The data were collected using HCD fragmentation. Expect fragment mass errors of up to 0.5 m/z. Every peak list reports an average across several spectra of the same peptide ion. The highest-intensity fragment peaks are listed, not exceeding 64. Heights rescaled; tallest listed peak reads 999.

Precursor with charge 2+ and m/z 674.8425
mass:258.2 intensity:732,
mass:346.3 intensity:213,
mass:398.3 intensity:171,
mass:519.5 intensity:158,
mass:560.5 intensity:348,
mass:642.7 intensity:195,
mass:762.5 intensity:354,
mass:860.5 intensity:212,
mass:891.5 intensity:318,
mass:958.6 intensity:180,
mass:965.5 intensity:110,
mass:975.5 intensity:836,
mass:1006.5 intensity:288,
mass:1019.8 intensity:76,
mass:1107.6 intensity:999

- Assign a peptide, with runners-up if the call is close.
  1) KLTDEMAADVQK (prob. 99%)

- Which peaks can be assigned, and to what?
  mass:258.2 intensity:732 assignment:n/a,
mass:346.3 intensity:213 assignment:n/a,
mass:398.3 intensity:171 assignment:n/a,
mass:519.5 intensity:158 assignment:n/a,
mass:560.5 intensity:348 assignment:y5+,
mass:642.7 intensity:195 assignment:n/a,
mass:762.5 intensity:354 assignment:y7+,
mass:860.5 intensity:212 assignment:b8+,
mass:891.5 intensity:318 assignment:y8+,
mass:958.6 intensity:180 assignment:b9-NH3+,
mass:965.5 intensity:110 assignment:n/a,
mass:975.5 intensity:836 assignment:b9+,
mass:1006.5 intensity:288 assignment:y9+,
mass:1019.8 intensity:76 assignment:n/a,
mass:1107.6 intensity:999 assignment:y10+

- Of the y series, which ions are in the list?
  y5, y7, y8, y9 and y10.